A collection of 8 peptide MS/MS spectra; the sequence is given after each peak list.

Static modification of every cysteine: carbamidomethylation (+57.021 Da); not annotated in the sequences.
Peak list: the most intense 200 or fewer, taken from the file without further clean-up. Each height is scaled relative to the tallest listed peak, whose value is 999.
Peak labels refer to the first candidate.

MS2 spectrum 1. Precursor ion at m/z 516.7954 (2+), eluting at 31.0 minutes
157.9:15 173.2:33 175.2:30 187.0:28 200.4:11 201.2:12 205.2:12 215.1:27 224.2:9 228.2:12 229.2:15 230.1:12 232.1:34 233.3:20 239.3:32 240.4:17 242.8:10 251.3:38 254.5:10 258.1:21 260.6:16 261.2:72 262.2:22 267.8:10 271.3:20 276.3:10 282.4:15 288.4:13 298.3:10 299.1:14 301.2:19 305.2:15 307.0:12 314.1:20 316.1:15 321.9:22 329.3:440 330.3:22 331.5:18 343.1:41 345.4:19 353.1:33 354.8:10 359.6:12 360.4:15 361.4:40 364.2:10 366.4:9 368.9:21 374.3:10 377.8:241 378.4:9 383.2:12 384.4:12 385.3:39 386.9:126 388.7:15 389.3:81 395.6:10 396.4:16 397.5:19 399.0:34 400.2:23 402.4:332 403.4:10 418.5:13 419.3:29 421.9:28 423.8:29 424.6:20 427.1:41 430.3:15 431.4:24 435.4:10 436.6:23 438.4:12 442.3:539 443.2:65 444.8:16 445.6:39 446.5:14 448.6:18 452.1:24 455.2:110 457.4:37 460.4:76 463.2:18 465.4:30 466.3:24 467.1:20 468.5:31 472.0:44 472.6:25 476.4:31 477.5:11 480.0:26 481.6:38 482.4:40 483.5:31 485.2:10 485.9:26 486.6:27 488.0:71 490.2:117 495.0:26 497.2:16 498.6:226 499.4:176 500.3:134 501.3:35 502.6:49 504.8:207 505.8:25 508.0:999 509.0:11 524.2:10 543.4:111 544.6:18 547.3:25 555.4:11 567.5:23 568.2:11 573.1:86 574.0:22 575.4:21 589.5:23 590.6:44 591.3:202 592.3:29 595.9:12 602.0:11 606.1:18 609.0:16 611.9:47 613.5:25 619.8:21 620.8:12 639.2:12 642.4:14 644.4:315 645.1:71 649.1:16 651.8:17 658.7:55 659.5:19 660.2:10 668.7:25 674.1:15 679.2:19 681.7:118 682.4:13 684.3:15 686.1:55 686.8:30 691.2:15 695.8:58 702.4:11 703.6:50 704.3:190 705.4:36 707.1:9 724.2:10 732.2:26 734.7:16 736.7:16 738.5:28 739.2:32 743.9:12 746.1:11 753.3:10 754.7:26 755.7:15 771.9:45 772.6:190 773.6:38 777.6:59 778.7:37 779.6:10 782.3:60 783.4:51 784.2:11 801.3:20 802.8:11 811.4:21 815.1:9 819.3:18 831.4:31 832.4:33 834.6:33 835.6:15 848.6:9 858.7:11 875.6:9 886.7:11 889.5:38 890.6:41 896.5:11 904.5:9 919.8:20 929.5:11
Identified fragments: 175.2 -> y1 +R | 232.1 -> y2 +G | 329.3 -> y3 +P | 442.3 -> y4 +L | 543.4 -> y5 +T | 644.4 -> y6 +T | 772.6 -> y7 +Q | 386.9 -> y7^2+ | 261.2 -> b2 +IF | 389.3 -> b3 +Q | 490.2 -> b4 +T | 591.3 -> b5 +T | 704.3 -> b6 +L | 377.8 -> y7-H2O^2+ | 508.0 -> precursor-H2O^2+ | 443.2 -> y4 iso1 | 544.6 -> y5 iso1 | 592.3 -> b5 iso1 | 705.4 -> b6 iso1 | 773.6 -> y7 iso1
Plausible peptides:
1) IFQTTLPGR (near certain, 99%)
Formula: C47H77N13O13; Explained intensity: 42%; Bond coverage: 7 of 8

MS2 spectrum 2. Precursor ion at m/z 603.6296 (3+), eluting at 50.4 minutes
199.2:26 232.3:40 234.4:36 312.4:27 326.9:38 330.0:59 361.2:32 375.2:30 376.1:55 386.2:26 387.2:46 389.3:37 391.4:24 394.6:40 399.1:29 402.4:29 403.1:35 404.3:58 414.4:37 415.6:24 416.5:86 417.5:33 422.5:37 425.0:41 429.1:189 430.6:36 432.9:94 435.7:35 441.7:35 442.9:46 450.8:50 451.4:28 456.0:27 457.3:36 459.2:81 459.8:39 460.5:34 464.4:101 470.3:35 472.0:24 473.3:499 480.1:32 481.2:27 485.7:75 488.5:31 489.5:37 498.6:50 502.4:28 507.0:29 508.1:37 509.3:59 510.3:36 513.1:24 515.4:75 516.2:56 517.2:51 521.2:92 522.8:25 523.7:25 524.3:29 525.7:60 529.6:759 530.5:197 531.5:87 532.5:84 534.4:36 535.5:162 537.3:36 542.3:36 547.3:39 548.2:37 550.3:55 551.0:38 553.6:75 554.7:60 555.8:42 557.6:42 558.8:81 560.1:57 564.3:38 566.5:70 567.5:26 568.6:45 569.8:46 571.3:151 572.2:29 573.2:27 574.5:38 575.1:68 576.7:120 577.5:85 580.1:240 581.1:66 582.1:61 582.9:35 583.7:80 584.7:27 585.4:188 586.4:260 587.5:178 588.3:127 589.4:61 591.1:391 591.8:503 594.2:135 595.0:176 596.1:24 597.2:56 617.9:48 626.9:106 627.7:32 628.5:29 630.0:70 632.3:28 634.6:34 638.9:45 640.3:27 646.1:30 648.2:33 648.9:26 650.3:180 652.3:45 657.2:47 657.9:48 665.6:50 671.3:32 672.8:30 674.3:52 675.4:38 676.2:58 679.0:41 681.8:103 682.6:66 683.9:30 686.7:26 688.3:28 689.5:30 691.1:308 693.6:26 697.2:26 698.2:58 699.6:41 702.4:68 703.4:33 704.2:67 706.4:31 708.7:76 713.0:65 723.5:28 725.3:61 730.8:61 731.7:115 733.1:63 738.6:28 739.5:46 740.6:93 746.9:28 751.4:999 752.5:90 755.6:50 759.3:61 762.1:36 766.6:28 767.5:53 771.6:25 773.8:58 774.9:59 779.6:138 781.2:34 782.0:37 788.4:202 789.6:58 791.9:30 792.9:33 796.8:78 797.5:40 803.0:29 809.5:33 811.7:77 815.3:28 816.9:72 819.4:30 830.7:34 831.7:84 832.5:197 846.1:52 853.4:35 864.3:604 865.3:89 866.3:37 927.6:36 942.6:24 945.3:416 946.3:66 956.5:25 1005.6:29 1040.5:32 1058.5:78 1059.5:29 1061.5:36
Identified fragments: 535.5 -> y4 | 650.3 -> y5 +D | 751.4 -> y6 +T | 864.3 -> y7 +I | 432.9 -> y7^2+ | 626.9 -> y10^2+ +M[Oxidation]QL | 691.1 -> y11^2+ +Q | 740.6 -> y12^2+ +V | 429.1 -> b4 | 832.5 -> b7 +QM[Oxidation]Q | 945.3 -> b8 +L | 473.3 -> b8^2+ | 529.6 -> b9^2+ +I | 464.4 -> b8-H2O^2+ | 779.6 -> b13-H2O^2+ | 752.5 -> y6 iso1 | 865.3 -> y7 iso1 | 946.3 -> b8 iso1
Plausible peptides:
1) DTLVQM[Oxidation]QLITDWDSK (near certain, 99%)
Formula: C78H125N19O28S; Explained intensity: 33%; Bond coverage: 8 of 14

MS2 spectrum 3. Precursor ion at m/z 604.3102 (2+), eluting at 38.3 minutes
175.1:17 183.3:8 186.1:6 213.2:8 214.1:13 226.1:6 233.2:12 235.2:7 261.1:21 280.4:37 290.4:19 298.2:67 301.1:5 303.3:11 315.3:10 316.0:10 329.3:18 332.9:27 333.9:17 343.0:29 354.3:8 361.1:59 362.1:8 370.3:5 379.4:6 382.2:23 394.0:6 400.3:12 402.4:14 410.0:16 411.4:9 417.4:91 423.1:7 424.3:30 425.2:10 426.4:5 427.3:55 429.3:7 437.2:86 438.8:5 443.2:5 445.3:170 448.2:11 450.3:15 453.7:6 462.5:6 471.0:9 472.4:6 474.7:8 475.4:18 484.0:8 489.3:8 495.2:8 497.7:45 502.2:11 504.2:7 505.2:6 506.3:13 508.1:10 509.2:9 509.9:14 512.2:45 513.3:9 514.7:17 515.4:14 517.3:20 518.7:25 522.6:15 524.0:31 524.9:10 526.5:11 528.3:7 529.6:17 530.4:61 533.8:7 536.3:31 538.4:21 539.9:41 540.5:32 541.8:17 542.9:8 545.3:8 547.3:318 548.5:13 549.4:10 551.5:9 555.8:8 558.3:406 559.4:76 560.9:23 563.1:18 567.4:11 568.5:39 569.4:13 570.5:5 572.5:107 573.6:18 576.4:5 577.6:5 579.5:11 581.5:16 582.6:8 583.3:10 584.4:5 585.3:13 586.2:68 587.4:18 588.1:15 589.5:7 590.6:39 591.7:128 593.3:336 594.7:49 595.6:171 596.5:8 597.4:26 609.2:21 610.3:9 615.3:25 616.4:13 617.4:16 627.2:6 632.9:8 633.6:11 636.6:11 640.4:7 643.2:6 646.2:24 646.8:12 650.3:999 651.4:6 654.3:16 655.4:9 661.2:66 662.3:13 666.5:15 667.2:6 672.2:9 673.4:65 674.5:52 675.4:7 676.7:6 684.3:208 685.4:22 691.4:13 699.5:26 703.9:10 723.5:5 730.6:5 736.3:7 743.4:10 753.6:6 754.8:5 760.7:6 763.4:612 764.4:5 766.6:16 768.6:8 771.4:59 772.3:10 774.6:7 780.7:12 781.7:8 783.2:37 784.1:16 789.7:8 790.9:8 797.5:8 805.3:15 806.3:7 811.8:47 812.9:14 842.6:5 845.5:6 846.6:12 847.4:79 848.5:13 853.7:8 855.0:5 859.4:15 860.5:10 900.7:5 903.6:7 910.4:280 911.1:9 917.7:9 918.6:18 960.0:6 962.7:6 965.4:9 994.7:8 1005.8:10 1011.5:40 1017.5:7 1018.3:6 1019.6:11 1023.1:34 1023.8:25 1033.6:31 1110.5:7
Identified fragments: 437.2 -> y3 +M[Oxidation]DR | 536.3 -> y4 +V | 593.3 -> y5 +G | 650.3 -> y6 +G | 763.4 -> y7 +I | 382.2 -> y7^2+ | 910.4 -> y8 +F | 560.9 -> y10^2+ +PL | 298.2 -> b3 +SPL | 445.3 -> b4 +F | 558.3 -> b5 +I | 615.3 -> b6 +G | 771.4 -> b8 +GV | 1033.6 -> b10 +M[Oxidation]D | 427.3 -> b4-H2O | 597.4 -> b6-H2O | 417.4 -> a4 | 530.4 -> a5 | 595.6 -> precursor-H2O^2+ | 559.4 -> b5 iso1 | 616.4 -> b6 iso1 | 651.4 -> y6 iso1 | 764.4 -> y7 iso1 | 772.3 -> b8 iso1
Plausible peptides:
1) SPLFIGGVM[Oxidation]DR (near certain, 99%)
Formula: C53H86N14O16S; Explained intensity: 52%; Bond coverage: 8 of 10

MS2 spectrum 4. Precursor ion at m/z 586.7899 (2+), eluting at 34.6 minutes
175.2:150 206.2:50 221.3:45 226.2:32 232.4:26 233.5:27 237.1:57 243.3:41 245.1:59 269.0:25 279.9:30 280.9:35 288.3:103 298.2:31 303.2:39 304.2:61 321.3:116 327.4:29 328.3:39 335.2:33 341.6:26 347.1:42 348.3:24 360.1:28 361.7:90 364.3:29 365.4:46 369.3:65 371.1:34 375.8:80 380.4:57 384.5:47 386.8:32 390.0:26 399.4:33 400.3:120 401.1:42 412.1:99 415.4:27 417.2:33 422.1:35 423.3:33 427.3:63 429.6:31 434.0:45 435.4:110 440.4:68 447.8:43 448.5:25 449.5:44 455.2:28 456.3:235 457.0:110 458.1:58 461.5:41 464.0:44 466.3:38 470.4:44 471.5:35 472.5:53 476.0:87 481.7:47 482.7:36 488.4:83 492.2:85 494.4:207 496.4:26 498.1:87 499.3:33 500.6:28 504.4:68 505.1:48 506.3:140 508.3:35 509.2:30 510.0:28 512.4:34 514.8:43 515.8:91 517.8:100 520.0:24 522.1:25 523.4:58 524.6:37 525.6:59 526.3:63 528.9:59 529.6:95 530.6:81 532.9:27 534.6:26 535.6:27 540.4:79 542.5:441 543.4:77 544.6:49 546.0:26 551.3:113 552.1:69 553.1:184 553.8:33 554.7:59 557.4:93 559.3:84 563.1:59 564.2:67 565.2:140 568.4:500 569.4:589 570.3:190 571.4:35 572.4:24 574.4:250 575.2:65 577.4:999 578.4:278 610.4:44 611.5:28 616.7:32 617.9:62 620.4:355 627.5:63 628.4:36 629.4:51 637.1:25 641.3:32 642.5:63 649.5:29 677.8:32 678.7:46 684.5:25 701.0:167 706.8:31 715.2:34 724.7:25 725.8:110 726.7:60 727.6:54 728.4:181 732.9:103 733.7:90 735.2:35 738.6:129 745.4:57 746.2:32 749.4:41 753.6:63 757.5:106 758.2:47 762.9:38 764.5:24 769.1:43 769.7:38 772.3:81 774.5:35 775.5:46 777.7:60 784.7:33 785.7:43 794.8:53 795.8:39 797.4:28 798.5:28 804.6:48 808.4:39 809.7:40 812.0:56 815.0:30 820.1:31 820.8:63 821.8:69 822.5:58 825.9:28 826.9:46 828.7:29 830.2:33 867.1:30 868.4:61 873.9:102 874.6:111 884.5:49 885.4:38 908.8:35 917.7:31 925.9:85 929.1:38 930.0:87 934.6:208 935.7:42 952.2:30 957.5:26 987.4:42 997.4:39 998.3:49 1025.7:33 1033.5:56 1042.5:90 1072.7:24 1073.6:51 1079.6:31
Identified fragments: 175.2 -> y1 +R | 288.3 -> y2 +I | 435.4 -> y3 +M[Oxidation] | 506.3 -> y4 +A | 620.4 -> y5 +N | 804.6 -> y7 +AL | 369.3 -> b4 | 738.6 -> b8 | 488.4 -> y4-H2O | 237.1 -> b3-NH3 | 577.4 -> precursor-H2O^2+
Plausible peptides:
1) [Gln->pyro-Glu]-QAADALNAM[Oxidation]IR (near certain, 99%)
Formula: C48H81N15O17S; Explained intensity: 15%; Bond coverage: 6 of 10

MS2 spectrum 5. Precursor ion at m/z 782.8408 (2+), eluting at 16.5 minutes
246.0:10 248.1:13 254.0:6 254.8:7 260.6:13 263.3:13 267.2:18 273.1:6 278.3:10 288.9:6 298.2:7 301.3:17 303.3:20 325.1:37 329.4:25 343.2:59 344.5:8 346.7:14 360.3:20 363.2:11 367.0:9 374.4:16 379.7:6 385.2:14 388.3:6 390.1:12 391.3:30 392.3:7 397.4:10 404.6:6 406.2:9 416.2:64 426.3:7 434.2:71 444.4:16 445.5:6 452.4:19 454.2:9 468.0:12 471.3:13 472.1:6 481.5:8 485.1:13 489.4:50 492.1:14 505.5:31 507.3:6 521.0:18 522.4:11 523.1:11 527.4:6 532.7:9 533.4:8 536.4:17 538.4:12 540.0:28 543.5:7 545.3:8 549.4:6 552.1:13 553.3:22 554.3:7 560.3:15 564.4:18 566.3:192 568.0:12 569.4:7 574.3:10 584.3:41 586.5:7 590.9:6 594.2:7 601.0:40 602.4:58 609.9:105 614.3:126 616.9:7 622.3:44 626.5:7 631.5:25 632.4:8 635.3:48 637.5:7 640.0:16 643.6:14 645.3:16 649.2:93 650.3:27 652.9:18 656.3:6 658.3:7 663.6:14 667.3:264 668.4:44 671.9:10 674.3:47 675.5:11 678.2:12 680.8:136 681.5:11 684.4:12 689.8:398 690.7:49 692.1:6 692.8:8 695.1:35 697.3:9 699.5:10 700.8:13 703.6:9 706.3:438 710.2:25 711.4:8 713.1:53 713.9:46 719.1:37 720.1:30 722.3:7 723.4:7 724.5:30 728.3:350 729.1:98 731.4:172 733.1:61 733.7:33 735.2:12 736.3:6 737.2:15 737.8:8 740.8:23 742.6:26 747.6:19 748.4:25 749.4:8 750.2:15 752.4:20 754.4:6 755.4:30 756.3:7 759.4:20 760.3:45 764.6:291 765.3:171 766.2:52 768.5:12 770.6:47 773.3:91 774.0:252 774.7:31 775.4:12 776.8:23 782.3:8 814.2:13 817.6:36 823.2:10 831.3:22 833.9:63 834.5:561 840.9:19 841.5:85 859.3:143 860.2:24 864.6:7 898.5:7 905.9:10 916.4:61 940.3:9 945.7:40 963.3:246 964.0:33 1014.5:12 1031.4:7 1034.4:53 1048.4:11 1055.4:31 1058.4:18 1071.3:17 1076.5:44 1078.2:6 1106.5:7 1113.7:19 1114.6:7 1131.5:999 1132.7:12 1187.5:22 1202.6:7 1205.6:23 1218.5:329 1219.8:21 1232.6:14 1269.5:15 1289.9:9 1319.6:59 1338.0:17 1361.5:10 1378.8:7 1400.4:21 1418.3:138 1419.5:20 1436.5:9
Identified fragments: 649.2 -> y5 | 706.3 -> y6 +G | 834.5 -> y8 +GA | 963.3 -> y9 +E | 1034.4 -> y10 +A | 1131.5 -> y11 +P | 566.3 -> y11^2+ | 1218.5 -> y12 +S | 609.9 -> y12^2+ | 689.8 -> y13^2+ +C | 434.2 -> b4 | 731.4 -> b7 +PAE | 859.3 -> b9 +GA | 916.4 -> b10 +G | 1076.5 -> b11 +C | 1319.6 -> b13 +EN | 343.2 -> y3-NH3 | 680.8 -> y13-H2O^2+ | 416.2 -> b4-H2O | 584.3 -> b6-H2O | 1187.5 -> b12-H2O | 1400.4 -> b14-H2O | 831.3 -> a9 | 774.0 -> precursor-H2O^2+ | 650.3 -> y5 iso1 | 860.2 -> b9 iso1
Plausible peptides:
1) VSCSPAEGAGCENVK (near certain, 99%)
Formula: C61H101N19O25S2; Explained intensity: 51%; Bond coverage: 10 of 14

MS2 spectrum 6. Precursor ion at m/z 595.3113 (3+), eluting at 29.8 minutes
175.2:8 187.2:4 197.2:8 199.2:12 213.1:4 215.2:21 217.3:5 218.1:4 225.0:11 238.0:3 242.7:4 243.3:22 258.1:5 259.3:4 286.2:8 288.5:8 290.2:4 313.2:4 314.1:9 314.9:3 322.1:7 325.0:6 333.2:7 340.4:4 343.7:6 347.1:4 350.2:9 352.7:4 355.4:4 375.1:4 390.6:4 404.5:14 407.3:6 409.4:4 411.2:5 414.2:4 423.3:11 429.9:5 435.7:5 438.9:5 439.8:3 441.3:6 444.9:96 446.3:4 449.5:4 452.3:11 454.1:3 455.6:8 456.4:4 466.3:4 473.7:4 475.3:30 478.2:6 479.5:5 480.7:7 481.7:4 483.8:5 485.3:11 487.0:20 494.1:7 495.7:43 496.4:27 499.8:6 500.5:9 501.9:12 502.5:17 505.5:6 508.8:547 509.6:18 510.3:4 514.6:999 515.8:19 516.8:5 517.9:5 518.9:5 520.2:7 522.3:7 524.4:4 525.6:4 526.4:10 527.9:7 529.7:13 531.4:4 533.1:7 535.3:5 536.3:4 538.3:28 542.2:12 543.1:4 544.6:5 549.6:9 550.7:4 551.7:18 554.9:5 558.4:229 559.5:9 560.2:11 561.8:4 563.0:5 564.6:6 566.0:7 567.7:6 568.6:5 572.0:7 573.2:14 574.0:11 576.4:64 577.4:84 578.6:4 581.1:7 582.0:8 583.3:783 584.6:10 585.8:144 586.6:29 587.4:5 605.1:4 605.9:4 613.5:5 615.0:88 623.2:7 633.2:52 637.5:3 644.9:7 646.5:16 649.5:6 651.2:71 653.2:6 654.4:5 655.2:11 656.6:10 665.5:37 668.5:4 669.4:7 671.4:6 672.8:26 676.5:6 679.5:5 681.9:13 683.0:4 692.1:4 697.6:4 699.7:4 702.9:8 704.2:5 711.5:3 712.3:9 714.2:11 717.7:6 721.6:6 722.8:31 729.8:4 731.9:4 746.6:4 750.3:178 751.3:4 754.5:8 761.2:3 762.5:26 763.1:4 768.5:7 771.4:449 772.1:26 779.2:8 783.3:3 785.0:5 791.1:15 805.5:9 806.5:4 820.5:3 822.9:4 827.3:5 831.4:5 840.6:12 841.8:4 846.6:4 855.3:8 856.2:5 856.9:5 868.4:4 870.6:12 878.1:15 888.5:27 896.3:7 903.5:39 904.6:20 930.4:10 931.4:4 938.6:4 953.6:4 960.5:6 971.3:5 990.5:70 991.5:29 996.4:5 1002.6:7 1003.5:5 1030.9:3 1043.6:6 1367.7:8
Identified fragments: 475.3 -> y4 | 576.4 -> y5 +T | 888.5 -> y8 +PSQ | 444.9 -> y8^2+ | 508.8 -> y9^2+ +K | 615.0 -> y11^2+ +LV | 665.5 -> y12^2+ +T | 722.8 -> y13^2+ +D | 771.4 -> y14^2+ +P | 514.6 -> y14^3+ | 243.3 -> b2 +EL | 762.5 -> y14-H2O^2+ | 538.3 -> b5-H2O | 750.3 -> b7-H2O | 215.2 -> a2 | 558.4 -> y10^2+ or y5-H2O | 751.3 -> b7-H2O iso1
Plausible peptides:
1) ELPDTLVKPSQTANDR (near certain, 99%)
Formula: C75H126N22O28; Explained intensity: 53%; Bond coverage: 8 of 15

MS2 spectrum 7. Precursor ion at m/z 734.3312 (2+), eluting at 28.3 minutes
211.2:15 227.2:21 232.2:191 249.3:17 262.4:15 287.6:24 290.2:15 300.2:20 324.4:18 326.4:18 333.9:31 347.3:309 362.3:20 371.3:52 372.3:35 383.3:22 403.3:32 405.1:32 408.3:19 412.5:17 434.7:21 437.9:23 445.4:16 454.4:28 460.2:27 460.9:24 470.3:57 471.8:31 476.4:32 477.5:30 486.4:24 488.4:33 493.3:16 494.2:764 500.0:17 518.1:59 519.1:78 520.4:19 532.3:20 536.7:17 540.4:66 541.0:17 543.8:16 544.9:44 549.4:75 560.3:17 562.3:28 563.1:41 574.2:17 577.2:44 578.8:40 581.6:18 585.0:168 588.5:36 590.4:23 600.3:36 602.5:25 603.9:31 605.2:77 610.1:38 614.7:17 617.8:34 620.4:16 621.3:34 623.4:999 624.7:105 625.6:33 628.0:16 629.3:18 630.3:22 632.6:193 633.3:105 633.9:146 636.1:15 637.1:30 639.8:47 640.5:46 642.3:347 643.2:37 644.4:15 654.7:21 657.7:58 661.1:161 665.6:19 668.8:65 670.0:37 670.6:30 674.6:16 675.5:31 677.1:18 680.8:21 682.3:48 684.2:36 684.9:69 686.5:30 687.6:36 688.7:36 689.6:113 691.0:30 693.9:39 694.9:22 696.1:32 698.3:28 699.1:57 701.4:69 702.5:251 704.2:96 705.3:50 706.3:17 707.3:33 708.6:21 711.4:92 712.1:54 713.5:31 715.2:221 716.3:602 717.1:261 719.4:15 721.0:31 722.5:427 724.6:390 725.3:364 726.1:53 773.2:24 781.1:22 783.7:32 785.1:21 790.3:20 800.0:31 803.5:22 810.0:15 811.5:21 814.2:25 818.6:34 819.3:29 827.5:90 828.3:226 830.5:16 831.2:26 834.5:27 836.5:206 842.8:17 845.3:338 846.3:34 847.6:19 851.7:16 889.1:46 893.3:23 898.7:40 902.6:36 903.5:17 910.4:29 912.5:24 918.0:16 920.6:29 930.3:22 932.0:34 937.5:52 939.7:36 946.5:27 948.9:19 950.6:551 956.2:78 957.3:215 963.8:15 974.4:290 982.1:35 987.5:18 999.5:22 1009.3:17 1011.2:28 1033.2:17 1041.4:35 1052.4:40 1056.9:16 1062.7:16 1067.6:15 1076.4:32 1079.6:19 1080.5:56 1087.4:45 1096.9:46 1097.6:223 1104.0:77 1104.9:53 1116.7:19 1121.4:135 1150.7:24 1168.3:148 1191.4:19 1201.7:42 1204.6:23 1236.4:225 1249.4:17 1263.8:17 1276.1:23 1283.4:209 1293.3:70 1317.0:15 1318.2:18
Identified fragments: 232.2 -> y2 +GR | 347.3 -> y3 +D | 494.2 -> y4 +F | 623.4 -> y5 +E | 722.5 -> y6 +V | 836.5 -> y7 +N | 950.6 -> y8 +N | 1097.6 -> y9 +M[Oxidation] | 1168.3 -> y10 +A | 585.0 -> y10^2+ | 1283.4 -> y11 +D | 642.3 -> y11^2+ | 371.3 -> b4 | 632.6 -> b6 +M[Oxidation]N | 845.3 -> b8 +NV | 974.4 -> b9 +E | 1121.4 -> b10 +F | 1236.4 -> b11 +D | 633.3 -> y11-H2O^2+ | 827.5 -> b8-H2O | 828.3 -> b8-NH3 | 725.3 -> precursor-H2O^2+ | 846.3 -> b8 iso1
Plausible peptides:
1) AIDAM[Oxidation]NNVEFDGR (near certain, 99%)
Formula: C60H94N18O23S; Explained intensity: 46%; Bond coverage: 10 of 12

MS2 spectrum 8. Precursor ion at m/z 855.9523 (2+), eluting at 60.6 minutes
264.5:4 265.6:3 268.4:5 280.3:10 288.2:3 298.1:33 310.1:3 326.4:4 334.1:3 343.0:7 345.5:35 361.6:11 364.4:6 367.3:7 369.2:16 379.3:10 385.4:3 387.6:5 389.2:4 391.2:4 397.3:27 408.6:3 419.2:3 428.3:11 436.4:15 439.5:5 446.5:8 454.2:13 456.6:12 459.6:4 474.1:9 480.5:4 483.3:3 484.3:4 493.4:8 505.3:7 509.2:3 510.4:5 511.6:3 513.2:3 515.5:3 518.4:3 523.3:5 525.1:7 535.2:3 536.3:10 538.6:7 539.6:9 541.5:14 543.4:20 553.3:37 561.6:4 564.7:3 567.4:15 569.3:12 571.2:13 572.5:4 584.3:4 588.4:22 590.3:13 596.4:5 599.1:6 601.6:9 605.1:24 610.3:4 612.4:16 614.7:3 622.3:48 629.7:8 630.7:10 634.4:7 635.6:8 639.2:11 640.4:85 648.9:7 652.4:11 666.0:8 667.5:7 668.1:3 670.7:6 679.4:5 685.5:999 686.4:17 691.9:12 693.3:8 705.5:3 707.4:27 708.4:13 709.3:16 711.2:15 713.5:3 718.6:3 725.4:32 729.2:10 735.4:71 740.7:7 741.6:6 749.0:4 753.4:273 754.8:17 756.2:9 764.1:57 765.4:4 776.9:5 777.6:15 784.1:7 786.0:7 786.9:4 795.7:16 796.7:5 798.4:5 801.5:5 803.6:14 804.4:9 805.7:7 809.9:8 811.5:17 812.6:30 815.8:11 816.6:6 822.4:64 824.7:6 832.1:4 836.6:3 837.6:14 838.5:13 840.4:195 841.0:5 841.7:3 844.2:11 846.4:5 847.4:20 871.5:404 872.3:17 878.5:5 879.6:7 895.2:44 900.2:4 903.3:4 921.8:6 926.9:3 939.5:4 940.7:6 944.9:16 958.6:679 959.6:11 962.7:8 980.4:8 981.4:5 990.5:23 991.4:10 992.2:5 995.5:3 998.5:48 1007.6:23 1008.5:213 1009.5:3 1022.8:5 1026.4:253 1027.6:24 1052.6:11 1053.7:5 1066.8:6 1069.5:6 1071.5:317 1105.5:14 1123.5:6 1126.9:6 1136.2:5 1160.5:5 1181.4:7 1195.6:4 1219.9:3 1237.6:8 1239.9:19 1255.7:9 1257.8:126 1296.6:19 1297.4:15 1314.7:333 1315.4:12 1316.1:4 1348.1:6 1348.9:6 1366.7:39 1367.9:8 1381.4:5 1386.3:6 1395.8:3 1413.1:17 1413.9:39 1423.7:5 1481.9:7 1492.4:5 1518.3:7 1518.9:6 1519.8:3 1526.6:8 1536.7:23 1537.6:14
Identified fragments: 345.5 -> y3 +GLR | 588.4 -> y5 +NE | 685.5 -> y6 +P | 871.5 -> y7 +W | 958.6 -> y8 +S | 1071.5 -> y9 +L | 1257.8 -> y10 +W | 1314.7 -> y11 +G | 1413.9 -> y12 +V | 707.4 -> y12^2+ | 764.1 -> y13^2+ +L | 298.1 -> b3 +SPL | 397.3 -> b4 +V | 640.4 -> b6 +GW | 753.4 -> b7 +L | 840.4 -> b8 +S | 1026.4 -> b9 +W | 1366.7 -> b12 +PNE | 1536.7 -> b14 +GL | 622.3 -> b6-H2O | 735.4 -> b7-H2O | 822.4 -> b8-H2O | 1008.5 -> b9-H2O | 725.4 -> a7 | 998.5 -> a9 | 686.4 -> y6 iso1 | 959.6 -> y8 iso1 | 1009.5 -> b9-H2O iso1 | 1367.9 -> b12 iso1 | 1537.6 -> b14 iso1
Plausible peptides:
1) SPLVGWLSWPNEGLR (near certain, 99%)
Formula: C80H119N21O21; Explained intensity: 76%; Bond coverage: 11 of 14

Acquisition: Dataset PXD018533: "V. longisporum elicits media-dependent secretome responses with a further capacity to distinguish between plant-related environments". This sample is of Verticillium longisporum origin. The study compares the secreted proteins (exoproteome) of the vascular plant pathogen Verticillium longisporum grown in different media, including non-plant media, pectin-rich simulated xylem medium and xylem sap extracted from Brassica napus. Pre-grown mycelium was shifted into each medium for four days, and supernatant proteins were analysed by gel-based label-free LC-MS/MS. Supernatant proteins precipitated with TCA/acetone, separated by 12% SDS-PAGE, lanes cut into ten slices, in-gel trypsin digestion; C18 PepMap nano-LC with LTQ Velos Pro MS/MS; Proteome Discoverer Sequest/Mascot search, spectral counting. Recorded for this sample: strain: Vl43; material: culture supernatant (exoproteome); medium: simulated xylem medium; time: 4 days in test medium after 4 days pre-culture. Protein cleavage by trypsin. The measurements used LTQ Orbitrap Velos as the mass spectrometer and CID for fragmentation. Fragment masses are of low resolution, good to about 0.5 m/z.